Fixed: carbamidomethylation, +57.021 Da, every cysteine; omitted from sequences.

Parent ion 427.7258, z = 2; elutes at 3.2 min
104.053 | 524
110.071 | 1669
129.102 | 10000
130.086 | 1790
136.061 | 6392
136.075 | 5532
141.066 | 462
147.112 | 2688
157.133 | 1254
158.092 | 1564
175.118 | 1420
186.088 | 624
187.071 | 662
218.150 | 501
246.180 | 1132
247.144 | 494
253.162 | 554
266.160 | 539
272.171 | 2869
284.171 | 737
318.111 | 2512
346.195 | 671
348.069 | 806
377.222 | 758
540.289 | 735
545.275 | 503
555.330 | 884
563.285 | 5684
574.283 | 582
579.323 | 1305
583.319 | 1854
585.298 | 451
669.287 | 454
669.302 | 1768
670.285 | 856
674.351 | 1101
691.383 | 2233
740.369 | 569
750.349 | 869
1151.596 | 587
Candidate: YKGEMVK (0.98)
Monoisotopic mass: 853.4368 Da
Precursor error: +0.3 ppm
Share of listed intensity explained: 53%
Backbone bonds with an ion: 5 of 6
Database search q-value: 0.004
Measured neutral mass: 853.437 Da
Order not shown by the fragments: G3-E4
Marked peaks:
mz,ion
104.053,immonium M
129.102,y1-H2O+
130.086,y1-NH3+
136.075,immonium Y
147.112,y1+
246.180,y2+
318.111,int(GEM)
346.195,y6++
377.222,y3+
545.275,y5-H2O+
563.285,y5+
674.351,y6-NH3+
691.383,y6+

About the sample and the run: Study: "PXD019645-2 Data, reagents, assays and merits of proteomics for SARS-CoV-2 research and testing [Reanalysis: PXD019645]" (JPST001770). The sample was digested using trypsin. Instrument = Orbitrap Fusion Lumos.